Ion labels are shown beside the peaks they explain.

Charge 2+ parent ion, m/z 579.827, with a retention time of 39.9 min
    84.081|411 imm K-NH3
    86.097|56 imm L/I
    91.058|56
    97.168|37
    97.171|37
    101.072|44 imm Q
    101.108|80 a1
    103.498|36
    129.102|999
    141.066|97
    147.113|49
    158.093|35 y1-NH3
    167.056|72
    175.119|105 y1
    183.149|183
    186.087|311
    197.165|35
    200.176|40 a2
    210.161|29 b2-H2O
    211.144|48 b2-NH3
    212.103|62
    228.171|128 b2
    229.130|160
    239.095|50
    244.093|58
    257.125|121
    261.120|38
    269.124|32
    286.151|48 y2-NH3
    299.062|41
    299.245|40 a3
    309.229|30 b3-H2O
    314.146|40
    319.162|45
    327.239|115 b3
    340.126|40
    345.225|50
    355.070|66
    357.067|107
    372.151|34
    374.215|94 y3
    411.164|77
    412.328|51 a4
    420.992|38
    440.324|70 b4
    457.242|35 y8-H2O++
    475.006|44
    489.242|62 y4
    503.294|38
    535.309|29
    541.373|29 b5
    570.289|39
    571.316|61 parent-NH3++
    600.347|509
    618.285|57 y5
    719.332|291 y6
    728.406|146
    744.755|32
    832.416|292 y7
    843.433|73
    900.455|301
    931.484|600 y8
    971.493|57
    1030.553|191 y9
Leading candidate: KVVITEDAQR (confident, 99%)
Chemical formula: C49H87N15O17; Monoisotopic mass: 1157.6404 Da; Explained intensity: 42%; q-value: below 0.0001; Species: Drosophila melanogaster
Further peaks fit a co-eluting peptide: GGAAGDQPASGLR, charge 2, m/z 578.79; its peaks: b3 186.087, b4 257.125, b5 314.146, y3 345.225, y5 503.294, y6 600.347, y7 728.406, y8 843.433, y9 900.455, y10 971.493

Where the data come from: The sample was prepared from Drosophila melanogaster. Sample conditions: strain: S2R+; material: cells; genotype: control knockdown (lacZ dsRNA). Digestion was done with trypsin. Instrument: Q Exactive Plus (fragmentation by HCD).